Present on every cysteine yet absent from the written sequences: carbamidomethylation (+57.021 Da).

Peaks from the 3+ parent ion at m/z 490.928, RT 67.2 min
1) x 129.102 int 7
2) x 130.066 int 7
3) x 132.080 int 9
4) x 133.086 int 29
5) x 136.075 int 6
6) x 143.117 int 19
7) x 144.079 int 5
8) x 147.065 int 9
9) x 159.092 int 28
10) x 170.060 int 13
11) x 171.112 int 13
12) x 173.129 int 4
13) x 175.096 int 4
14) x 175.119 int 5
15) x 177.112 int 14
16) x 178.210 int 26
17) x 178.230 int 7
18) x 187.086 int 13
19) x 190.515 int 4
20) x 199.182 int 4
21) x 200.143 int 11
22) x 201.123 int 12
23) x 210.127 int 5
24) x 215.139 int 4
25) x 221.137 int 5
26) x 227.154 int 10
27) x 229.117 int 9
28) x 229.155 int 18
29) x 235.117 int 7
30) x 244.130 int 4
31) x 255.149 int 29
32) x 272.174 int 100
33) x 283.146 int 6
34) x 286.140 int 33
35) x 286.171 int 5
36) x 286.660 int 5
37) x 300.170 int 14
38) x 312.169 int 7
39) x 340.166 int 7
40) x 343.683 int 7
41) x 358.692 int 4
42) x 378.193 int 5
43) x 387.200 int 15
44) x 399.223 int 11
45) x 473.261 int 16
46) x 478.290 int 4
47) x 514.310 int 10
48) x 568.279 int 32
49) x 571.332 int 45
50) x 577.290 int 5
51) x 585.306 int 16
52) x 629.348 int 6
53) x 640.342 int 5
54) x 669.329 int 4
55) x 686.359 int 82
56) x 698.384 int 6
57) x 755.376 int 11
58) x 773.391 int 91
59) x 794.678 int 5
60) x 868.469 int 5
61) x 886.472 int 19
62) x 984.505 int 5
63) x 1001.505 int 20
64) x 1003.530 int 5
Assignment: GILEVWSTQQGPR 0.99
Mods: none
Theoretical neutral mass: 1469.7627 Da
Intensity explained: 54%
Protein: Rab3 GTPase-activating protein non-catalytic subunit (RAB3GAP2, Q9H2M9)
Location: 473-485
Precursor neutral mass: 1469.762 Da
Residues the ladder does not order: G1-I2, L3-W6, Q9-G11
Assigned peaks: 143.117 = a2, 159.092 = Imm-W, 171.112 = b2, 175.119 = y1, 201.123 = internal EV-28, 229.117 = internal EV, 255.149 = y2-17, 272.174 = y2, 312.169 = y3-17, 343.683 = y6^2, 378.193 = y7-18^2, 387.200 = y7^2, 568.279 = y5-17, 585.306 = y5, 669.329 = y6-17, 686.359 = y6, 698.384 = b6, 755.376 = y7-18, 773.391 = y7, 868.469 = b8-18, 886.472 = b8

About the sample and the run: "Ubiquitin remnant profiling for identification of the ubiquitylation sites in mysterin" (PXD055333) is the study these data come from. The origin of the sample is Homo sapiens. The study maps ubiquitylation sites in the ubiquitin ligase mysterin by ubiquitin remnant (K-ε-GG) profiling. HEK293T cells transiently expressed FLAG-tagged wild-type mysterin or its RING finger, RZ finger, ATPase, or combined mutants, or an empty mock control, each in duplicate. Recorded for this sample: strain: HEK293T; material: cells; genotype: mysterin wild type overexpression; extract: K-ε-GG ubiquitin remnant peptide enrichment. Enzyme: trypsin. Instrument: Orbitrap Fusion Lumos, HCD.